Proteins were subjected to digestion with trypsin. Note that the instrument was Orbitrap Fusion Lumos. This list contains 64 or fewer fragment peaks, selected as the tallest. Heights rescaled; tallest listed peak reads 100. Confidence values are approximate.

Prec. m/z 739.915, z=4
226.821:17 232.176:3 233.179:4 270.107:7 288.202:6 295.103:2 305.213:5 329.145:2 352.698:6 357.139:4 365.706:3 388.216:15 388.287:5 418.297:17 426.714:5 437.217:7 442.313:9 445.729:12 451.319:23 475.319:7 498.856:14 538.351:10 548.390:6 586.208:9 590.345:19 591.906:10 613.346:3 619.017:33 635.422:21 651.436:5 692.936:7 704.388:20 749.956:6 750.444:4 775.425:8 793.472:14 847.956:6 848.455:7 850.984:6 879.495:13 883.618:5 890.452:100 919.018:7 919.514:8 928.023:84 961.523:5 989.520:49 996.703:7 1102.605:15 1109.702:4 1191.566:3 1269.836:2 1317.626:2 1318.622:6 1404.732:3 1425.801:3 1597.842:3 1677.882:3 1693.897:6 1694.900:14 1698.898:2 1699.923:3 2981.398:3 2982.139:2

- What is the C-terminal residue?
  Lysine [K].

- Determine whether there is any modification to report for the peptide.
  Affirmative: a TMTpro tag on the N-terminus, a TMTpro tag on K19 and a TMTpro tag on K20.

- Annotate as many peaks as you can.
  451.32: y1, 883.62: y2, 442.31: y2++, 996.70: y3, 498.86: y3++, 548.39: y4++, 591.91: y5++, 1269.84: y6, 635.42: y6++, 692.94: y7++, 749.96: y8++, 793.47: y9++, 850.98: y10++, 879.50: y11++, 928.02: y12++, 619.02: y12+++, 418.30: b1, 475.32: b2, 590.35: b3, 704.39: b4, 775.43: b5, 890.45: b6, 989.52: b7, 1102.61: b8, 919.02: y12-H2O++, 919.51: y12-NH3++, 961.52: a7, 270.11: PGD internal, 357.14: PGDS internal, 586.21: PGDSND internal, 305.21: cleaved tag

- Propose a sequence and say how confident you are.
  (tmtpro)-LGDNADVIPGDSNDSSVLK(tmtpro)K(tmtpro)
Certainty: 99%
Also possible: -

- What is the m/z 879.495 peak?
  Ion: y11++. m/z: 879.495. Corresponds to the last 11 residues (GDSNDSSVLKK), charge 2+.

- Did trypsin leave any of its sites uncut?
  1 (after K19).

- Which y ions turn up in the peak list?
  y1, y2, y3, y4, y5, y6, y7, y8, y9, y10, y11 and y12.